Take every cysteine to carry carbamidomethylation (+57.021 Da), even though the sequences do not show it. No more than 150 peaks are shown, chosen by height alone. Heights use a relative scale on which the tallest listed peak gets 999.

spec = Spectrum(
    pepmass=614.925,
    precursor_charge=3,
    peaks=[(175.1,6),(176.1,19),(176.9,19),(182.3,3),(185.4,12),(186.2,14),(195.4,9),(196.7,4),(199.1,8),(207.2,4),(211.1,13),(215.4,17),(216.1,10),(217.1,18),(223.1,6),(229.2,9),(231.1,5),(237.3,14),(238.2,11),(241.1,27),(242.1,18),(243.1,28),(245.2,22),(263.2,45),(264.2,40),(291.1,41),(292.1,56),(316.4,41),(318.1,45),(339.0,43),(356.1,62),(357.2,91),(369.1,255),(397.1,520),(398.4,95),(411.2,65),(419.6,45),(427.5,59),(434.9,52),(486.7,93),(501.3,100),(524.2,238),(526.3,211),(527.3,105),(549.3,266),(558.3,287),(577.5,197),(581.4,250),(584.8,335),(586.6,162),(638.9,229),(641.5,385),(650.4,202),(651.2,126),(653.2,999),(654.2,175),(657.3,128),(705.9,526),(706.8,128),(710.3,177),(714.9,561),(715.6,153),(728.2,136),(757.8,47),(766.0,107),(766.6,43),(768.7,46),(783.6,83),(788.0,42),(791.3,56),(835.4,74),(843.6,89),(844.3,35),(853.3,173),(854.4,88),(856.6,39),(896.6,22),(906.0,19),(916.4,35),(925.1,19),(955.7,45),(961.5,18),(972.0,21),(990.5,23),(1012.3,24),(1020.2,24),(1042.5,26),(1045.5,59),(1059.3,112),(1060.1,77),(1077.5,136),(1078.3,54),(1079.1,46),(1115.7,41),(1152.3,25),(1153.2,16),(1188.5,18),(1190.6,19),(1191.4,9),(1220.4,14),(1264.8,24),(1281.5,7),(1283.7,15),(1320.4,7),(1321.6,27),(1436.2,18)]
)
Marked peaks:
y4 524.2
y5 +E 653.2
y7 +SL 853.3
y9^2 +DM[Oxidation] 558.3
y11^2 +LA 650.4
y12^2 +E 714.9
b6 657.3
b7 +A 728.2
b10 +DM[Oxidation]S 1077.5
b14^2 791.3
y9-H2O^2 549.3
y10-H2O^2 584.8
y11-H2O^2 641.5
y12-H2O^2 705.9
b2-H2O 241.1
b4-H2O 397.1
b5-H2O 526.3
b7-H2O 710.3
b9-H2O^2 486.7
b11-H2O^2 586.6
y5 iso1 654.2
y7 iso1 854.4
b10 iso1 1078.3
Peptide matches:
1. EEGVELADM[Oxidation]SLEDM[Oxidation]DK (99%)
Modified residues: oxidation on M9 and oxidation on M14; Theoretical neutral mass: 1841.7547 Da; Intensity explained: 60%; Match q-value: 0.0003; From protein: Uncharacterized protein YabN (yabN, P37556); Residues: 462-477; Precursor neutral mass: 1841.753 Da

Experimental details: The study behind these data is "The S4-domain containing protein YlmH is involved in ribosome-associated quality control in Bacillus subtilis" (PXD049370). The analysed material came from Bacillus subtilis subsp. subtilis str. 168. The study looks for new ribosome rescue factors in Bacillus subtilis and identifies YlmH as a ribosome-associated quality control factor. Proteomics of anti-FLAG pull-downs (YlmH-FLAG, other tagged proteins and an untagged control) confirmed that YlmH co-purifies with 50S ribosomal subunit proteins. Sample details: strain: 168; material: cells; medium: LB; extract: anti-FLAG affinity pull-down, in-gel tryptic digest. The peptides result from digestion with trypsin. MS instrument: Q Exactive Plus. Fragment tolerance: 0.5 m/z.